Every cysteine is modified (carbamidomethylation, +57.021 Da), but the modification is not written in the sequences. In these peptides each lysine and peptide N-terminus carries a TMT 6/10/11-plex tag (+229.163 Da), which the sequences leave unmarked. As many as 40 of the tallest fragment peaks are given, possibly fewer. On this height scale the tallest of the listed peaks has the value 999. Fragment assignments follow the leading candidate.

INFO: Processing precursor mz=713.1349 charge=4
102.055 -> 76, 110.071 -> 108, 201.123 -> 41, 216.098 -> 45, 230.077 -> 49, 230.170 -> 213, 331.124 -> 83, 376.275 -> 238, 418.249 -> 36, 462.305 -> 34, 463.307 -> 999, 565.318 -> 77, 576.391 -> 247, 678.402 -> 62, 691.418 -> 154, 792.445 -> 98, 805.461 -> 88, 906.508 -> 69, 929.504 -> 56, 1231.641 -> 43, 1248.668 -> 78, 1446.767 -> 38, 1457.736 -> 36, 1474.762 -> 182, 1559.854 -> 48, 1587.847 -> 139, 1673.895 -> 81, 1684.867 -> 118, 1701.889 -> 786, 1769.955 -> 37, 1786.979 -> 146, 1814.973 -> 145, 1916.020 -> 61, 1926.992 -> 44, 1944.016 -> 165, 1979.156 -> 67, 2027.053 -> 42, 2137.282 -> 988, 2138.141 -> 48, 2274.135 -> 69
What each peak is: E immonium at 102.06 | H immonium at 110.07 | int. IS at 201.12 | int. TN at 216.10 | int. ND at 230.08 | cleaved tag at 230.17 | int. TND at 331.12 | y1 at 376.28 | b2 at 418.25 | y2 at 463.31 | b3 at 565.32 | y3 at 576.39 | b4 at 678.40 | y4 at 691.42 | b5 at 792.45 | y5 at 805.46 | y6 at 906.51 | b6 at 929.50 | b8-NH3 at 1231.64 | b8 at 1248.67 | a10 at 1446.77 | b10-NH3 at 1457.74 | b10 at 1474.76 | a11 at 1559.85 | b11 at 1587.85 | a12 at 1673.90 | b12-NH3 at 1684.87 | b12 at 1701.89 | a13 at 1786.98 | b13 at 1814.97 | a14 at 1916.02 | b14-NH3 at 1926.99 | b14 at 1944.02 | b15-H2O at 2027.05 | b17 at 2274.14
Candidates:
* STFLNHYRPELNLETNDISK | 99%
Chemical formula: C121[13C]8H203N31[15N]2O39; Mass error: -0.7 ppm; Matched intensity: 81%; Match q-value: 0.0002; Neutral mass: 2848.510 Da

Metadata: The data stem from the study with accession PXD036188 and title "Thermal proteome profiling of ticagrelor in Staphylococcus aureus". Organism of origin: Staphylococcus aureus. The peptides come from proteins digested with trypsin. Acquired on Q Exactive.